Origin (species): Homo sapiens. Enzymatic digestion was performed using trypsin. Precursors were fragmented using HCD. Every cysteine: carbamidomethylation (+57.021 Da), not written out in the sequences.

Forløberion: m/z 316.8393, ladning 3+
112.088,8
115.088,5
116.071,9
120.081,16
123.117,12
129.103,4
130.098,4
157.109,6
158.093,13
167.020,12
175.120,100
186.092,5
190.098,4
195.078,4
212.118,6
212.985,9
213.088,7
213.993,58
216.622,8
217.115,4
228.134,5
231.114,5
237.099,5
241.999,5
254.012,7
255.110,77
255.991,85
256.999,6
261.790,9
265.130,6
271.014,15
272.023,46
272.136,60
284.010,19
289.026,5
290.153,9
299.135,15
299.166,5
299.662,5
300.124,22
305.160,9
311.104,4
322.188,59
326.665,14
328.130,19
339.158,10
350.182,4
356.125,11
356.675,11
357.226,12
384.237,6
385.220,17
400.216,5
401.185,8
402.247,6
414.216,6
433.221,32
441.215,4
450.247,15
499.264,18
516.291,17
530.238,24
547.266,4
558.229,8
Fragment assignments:
175.120 → y_1 +R
322.188 → y_2 +F
450.247 → y_3 +Q
272.136 → b_2 +DR
385.220 → b_3 +L
499.264 → b_4 +N
157.109 → y_1-H2O
158.093 → y_1-NH3
305.160 → y_2-NH3
433.221 → y_3-NH3
217.115 → y_3-NH3^2
547.266 → y_4-NH3
255.110 → b_2-NH3
357.226 → a_3
228.134 → int(LN)
384.237 → int(RLN)
112.088 → imm R-NH3
120.081 → imm F
Top candidate: DRLNQFR [0.98]
Theoretical neutral mass: 947.4937 Da
Residues whose order the peaks leave open: D1-R2